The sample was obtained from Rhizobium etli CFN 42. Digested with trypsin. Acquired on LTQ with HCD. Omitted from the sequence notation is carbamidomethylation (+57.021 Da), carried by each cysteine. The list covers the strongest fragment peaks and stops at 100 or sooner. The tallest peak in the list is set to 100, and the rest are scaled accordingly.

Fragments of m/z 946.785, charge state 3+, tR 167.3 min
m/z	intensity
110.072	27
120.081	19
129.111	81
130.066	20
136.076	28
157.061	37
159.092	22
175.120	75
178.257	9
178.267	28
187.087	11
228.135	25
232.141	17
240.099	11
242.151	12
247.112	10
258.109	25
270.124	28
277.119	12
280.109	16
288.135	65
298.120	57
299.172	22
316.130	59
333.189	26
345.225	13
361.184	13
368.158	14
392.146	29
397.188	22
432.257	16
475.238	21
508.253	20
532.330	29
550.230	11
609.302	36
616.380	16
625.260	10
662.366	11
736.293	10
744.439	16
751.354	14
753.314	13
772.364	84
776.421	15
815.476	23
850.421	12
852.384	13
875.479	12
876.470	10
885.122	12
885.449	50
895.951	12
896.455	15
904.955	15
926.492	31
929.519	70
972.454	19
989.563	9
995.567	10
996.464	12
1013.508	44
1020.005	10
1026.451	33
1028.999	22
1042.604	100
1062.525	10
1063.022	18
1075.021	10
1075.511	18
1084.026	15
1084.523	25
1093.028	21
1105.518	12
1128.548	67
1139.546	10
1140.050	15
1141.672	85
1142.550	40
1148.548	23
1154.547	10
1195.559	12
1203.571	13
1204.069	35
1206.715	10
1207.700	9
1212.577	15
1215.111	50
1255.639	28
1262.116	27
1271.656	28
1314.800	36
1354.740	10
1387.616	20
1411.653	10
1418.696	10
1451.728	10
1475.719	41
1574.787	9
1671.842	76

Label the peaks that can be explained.
* 175.120 = y1+ +R
* 361.184 = y3+ +AD
* 508.253 = y4+ +F
* 609.302 = y5+ +T
* 772.364 = y6+ +Y
* 885.449 = y7+ +L
* 1013.508 = y8+ +Q
* 1142.550 = y9+ +E
* 1255.639 = y10+ +L
* 1418.696 = y11+ +Y
* 1475.719 = y12+ +G
* 1574.787 = y13+ +V
* 1671.842 = y14+ +P
* 904.955 = y15++ +H
* 1020.005 = y17++ +TE
* 1084.026 = y18++ +Q
* 1148.548 = y19++ +E
* 1212.577 = y20++ +Q
* 1262.116 = y21++ +V
* 316.130 = b2+ +EW
* 895.951 = y15-H2O++
* 1075.021 = y18-H2O++
* 1075.511 = y18-NH3++
* 1139.546 = y19-H2O++
* 1203.571 = y20-H2O++
* 1204.069 = y20-NH3++
* 298.120 = b2-H2O+
* 397.188 = b3-H2O+
* 288.135 = a2+
* 228.135 = internal VQ
* 240.099 = internal QE-H2O
* 242.151 = internal QL
* 258.109 = internal QE
* 368.158 = internal TEH
* 110.072 = immonium H
* 120.081 = immonium F
* 136.076 = immonium Y
* 159.092 = immonium W
* 896.455 = y15-H2O++ M+1
* 1084.523 = y18++ M+1
* 1140.050 = y19-H2O++ M+1

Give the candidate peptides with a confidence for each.
EWVQEQTEHPVGYLEQLYTFADR 99%

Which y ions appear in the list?
y1, y3, y4, y5, y6, y7, y8, y9, y10, y11, y12, y13, y14, y15, y17, y18, y19, y20 and y21.

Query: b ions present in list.
b2.

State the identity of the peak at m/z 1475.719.
What appears at m/z 1475.719 is y12+, namely the last 12 residues (GYLEQLYTFADR), charge 1+.